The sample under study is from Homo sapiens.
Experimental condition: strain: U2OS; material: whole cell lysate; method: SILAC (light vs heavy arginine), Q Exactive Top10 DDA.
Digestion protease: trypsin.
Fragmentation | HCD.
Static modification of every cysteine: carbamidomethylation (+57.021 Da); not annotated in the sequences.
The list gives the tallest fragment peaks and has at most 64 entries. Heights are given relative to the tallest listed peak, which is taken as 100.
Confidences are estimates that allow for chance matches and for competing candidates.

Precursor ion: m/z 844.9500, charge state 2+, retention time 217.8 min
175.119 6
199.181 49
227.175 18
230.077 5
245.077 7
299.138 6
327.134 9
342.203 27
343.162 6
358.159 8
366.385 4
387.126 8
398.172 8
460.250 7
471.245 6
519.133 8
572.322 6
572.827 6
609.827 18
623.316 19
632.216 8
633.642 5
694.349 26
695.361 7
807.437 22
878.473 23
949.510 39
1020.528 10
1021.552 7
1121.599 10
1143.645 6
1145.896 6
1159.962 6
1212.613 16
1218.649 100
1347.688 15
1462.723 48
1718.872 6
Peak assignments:
- 175.119: y1 +R
- 460.250: y4 +GLD
- 623.316: y5 +Y
- 694.349: y6 +A
- 807.437: y7 +I
- 878.473: y8 +A
- 949.510: y9 +A
- 1121.599: y11 +TA
- 1218.649: y12 +P
- 609.827: y12^2
- 1347.688: y13 +E
- 1462.723: y14 +N[Deamidated]
- 227.175: b2 +II
- 342.203: b3 +N[Deamidated]
- 471.245: b4 +E
- 1212.613: b12-NH3
- 199.181: a2
- 245.077: N[Deamidated]E internal
- 358.159: IN[Deamidated]E internal
Ranked matches:
* IIN[Deamidated]EPTAAAIAYGLDR - 99%
Elemental formula: C75H121N19O25; Theoretical neutral mass: 1687.8781 Da; Mass error: +4.3 ppm; Explained intensity: 79%; Backbone bonds with an ion: 11 of 15; Observed mass: 1687.885 Da; Order taken from the database: T6-A7, G13-D15